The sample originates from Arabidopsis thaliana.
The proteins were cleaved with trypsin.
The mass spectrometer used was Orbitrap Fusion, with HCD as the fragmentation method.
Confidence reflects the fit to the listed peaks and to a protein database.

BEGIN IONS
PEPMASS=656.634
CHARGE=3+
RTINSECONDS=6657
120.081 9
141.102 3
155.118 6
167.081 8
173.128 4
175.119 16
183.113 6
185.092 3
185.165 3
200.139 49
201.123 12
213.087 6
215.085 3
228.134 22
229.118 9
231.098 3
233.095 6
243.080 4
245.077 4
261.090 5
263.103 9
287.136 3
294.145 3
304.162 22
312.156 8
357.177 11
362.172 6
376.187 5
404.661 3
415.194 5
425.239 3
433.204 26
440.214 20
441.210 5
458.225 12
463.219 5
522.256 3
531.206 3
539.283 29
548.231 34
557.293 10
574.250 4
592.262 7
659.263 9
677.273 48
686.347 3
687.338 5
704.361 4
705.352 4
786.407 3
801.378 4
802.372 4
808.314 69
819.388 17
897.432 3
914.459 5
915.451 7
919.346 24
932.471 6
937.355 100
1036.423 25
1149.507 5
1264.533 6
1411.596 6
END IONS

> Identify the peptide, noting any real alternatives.
NIETVFDLVEMEDEER
Estimated probability: 99%

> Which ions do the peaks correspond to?
m/z 120.081: imm F
m/z 173.128: int. TV-CO
m/z 175.119: y1
m/z 183.113: int. TV-H2O
m/z 200.139: a2
m/z 201.123: int. TV
m/z 213.087: int. ET-H2O
m/z 228.134: b2
m/z 229.118: int. DL
m/z 231.098: int. ET
m/z 233.095: int. EM-CO
m/z 243.080: int. EM-H2O
m/z 245.077: int. ED
m/z 261.090: int. EM
m/z 263.103: int. FD
m/z 287.136: y2-NH3
m/z 304.162: y2
m/z 357.177: b3
m/z 362.172: int. VFD
m/z 376.187: int. FDL
m/z 404.661: y6++
m/z 415.194: y3-H2O
m/z 433.204: y3
m/z 440.214: b4-H2O
m/z 458.225: b4
m/z 463.219: int. TVFD
m/z 531.206: y4-NH3
m/z 539.283: b5-H2O
m/z 548.231: y4
m/z 557.293: b5
m/z 659.263: y5-H2O
m/z 677.273: y5
m/z 686.347: b6-H2O
m/z 687.338: b6-NH3
m/z 704.361: b6
m/z 801.378: b7-H2O
m/z 808.314: y6
m/z 819.388: b7
m/z 914.459: b8-H2O
m/z 915.451: b8-NH3
m/z 919.346: y7-H2O
m/z 932.471: b8
m/z 937.355: y7
m/z 1036.423: y8
m/z 1149.507: y9
m/z 1264.533: y10
m/z 1411.596: y11

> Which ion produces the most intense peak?
The signal at m/z 937.355 corresponds to y7, namely the last 7 residues (EMEDEER), charge 1+.